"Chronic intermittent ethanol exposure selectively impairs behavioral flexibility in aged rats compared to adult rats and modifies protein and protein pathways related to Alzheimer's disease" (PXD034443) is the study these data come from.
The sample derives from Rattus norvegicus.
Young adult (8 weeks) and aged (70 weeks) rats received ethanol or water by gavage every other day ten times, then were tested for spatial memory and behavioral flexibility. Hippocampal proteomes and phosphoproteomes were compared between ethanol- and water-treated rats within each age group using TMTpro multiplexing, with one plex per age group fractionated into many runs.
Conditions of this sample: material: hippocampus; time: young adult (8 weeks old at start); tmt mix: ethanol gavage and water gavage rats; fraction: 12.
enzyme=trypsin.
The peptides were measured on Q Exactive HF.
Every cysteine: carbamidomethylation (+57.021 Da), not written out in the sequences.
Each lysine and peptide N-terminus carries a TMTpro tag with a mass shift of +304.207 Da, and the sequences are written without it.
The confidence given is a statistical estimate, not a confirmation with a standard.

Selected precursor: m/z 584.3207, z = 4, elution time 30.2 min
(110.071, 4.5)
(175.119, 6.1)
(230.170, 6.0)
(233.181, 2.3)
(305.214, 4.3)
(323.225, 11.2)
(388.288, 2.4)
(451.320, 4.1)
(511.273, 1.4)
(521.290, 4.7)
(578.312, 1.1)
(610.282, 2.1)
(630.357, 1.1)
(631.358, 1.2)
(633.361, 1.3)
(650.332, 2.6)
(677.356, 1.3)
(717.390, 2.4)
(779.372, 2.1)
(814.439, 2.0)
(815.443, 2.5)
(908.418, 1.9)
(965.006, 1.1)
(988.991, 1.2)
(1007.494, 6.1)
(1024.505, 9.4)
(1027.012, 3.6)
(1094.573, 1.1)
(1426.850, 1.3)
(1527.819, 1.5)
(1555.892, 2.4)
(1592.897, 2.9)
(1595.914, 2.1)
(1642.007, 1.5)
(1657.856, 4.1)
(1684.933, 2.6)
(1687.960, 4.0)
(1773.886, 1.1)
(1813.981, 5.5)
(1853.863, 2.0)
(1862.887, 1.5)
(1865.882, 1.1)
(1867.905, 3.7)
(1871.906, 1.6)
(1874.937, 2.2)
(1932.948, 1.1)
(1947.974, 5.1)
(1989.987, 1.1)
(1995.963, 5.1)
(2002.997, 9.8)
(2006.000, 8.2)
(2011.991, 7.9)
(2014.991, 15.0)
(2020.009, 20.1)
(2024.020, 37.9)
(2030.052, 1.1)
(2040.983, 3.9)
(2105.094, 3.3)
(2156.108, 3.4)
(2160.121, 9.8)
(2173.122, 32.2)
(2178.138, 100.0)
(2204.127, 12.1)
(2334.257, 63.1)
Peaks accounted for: 175.119 (y1); 1426.850 (y6); 1555.892 (y7); 1684.933 (y8); 1813.981 (y9); 965.006 (y10²⁺); 521.290 (b2); 650.332 (b3); 779.372 (b4); 908.418 (b5); 2334.257 (prec); 305.214 (cleaved tag)
Assignment: TDEEEEKEKER
Confidence in the match: strong
Molecular formula: C80[13C]21H167N19[15N]6O36
Theoretical neutral mass: 2333.2532 Da
Error: +0.2 ppm
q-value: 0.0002
Source protein: Inactive tyrosine-protein kinase PEAK1 (Peak1, D4A563)
Order not fixed by the main ion series: E6-E10